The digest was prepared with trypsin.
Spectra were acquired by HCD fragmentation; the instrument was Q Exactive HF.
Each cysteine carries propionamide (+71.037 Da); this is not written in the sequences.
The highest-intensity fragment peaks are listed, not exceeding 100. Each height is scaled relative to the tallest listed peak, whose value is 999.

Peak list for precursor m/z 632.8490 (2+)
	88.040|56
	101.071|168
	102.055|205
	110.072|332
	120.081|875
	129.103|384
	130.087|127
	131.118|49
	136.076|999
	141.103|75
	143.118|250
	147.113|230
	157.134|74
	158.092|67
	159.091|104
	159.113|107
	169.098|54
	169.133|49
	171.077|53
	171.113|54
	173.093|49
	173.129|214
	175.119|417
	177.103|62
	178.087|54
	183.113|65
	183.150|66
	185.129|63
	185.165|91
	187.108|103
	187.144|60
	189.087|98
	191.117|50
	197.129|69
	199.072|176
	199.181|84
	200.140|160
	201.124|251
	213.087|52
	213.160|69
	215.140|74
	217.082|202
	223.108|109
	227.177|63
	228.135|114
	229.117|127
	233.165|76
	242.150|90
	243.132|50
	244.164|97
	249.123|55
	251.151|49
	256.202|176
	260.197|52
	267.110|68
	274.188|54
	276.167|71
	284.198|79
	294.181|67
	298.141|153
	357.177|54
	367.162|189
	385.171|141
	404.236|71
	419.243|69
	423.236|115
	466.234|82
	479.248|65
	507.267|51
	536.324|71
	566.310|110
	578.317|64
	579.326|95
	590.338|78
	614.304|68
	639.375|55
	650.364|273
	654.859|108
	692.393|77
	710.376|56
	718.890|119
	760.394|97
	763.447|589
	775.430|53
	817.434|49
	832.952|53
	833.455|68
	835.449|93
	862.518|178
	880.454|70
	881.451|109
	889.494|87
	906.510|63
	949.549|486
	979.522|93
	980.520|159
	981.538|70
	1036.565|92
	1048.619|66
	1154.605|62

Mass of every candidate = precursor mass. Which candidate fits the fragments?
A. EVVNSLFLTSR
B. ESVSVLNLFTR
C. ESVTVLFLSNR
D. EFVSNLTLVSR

(B)

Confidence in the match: 99%
Assigned peaks: {"imm(F)": 120.08, "y6+": 763.45, "y8+": 949.55, "y1+": 175.12, "y5+": 650.36, "a1+": 102.06, "b2+": 217.08, "y7+": 862.52, "b2-H2O+": 199.07, "b3-H2O+": 298.14, "b4-H2O+": 385.17, "y3+": 423.24, "a2+": 189.09, "y4+": 536.32, "y2+": 276.17, "y1-NH3+": 158.09, "y9+": 1048.62}